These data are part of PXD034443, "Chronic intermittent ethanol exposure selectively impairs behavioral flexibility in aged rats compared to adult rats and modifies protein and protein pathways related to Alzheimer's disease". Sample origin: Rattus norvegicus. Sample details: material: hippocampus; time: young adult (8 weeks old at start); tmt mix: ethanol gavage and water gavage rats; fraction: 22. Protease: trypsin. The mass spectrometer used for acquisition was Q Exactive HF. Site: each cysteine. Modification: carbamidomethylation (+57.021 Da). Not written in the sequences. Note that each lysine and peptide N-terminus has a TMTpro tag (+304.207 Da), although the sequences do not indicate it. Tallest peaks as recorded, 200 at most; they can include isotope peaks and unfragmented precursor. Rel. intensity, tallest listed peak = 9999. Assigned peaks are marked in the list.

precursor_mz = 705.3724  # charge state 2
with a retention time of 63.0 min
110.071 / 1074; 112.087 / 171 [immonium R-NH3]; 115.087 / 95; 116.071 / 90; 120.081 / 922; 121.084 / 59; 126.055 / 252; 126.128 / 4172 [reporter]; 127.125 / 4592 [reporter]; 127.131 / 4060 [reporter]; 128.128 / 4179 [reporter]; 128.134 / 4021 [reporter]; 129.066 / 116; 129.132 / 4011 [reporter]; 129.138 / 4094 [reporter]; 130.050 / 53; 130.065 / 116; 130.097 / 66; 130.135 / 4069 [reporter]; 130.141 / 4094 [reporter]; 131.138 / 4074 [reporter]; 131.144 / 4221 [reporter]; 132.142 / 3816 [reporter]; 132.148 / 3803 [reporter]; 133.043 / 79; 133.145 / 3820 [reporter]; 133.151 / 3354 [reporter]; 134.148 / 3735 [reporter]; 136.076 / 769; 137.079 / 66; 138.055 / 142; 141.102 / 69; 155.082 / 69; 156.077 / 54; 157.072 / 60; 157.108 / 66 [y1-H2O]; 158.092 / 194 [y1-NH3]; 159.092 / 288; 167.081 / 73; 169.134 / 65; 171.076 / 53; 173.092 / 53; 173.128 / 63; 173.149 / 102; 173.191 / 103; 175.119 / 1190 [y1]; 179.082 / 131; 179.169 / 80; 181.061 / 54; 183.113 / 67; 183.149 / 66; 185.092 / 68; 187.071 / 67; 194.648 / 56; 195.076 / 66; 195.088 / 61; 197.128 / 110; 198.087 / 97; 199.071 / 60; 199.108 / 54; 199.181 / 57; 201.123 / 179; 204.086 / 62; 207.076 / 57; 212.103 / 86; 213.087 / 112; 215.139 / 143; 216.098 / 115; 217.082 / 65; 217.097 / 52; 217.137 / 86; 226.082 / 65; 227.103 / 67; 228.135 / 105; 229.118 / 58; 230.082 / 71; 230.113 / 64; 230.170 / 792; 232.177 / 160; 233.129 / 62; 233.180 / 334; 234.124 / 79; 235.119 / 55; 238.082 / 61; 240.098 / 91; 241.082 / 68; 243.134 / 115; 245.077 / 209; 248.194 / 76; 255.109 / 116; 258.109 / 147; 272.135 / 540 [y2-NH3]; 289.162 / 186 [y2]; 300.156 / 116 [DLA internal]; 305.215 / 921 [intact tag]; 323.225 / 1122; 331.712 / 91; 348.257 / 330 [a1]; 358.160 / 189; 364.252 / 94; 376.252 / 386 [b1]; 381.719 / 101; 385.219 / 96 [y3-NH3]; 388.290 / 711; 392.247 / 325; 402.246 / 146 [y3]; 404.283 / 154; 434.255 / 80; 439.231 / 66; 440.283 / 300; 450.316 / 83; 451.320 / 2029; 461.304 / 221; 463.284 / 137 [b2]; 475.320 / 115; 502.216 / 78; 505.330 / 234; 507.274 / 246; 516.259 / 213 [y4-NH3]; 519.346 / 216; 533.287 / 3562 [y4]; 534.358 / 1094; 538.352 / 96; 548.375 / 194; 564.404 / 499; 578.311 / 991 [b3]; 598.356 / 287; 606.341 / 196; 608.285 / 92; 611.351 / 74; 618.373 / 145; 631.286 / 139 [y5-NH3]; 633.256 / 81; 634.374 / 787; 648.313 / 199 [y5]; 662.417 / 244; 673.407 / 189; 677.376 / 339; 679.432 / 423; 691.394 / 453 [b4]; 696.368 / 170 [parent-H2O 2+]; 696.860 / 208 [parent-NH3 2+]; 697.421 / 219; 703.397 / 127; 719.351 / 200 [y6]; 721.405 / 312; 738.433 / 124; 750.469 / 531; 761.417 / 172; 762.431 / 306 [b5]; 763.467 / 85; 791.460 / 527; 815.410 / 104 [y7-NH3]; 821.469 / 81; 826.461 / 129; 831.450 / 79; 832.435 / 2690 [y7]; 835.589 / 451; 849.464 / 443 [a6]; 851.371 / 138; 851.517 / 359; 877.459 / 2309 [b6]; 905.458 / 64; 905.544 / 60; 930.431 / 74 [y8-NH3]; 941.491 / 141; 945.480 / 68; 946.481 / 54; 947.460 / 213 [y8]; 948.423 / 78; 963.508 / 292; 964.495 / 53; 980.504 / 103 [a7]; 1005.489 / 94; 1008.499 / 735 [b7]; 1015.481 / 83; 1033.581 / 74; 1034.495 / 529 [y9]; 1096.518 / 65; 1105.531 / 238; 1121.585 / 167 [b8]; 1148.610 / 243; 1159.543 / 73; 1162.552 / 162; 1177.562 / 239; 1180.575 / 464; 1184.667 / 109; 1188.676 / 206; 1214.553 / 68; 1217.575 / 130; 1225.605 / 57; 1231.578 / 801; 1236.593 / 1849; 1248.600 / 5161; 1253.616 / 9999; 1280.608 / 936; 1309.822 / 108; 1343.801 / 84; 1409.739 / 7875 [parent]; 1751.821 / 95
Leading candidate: ASDLADMINR - 0.99
Modifications: only the fixed ones
Calculated monoisotopic mass: 1408.7305 Da
Intensity explained: 66%
Cleavages seen: 9 of 9
Order not fixed by the main ion series: none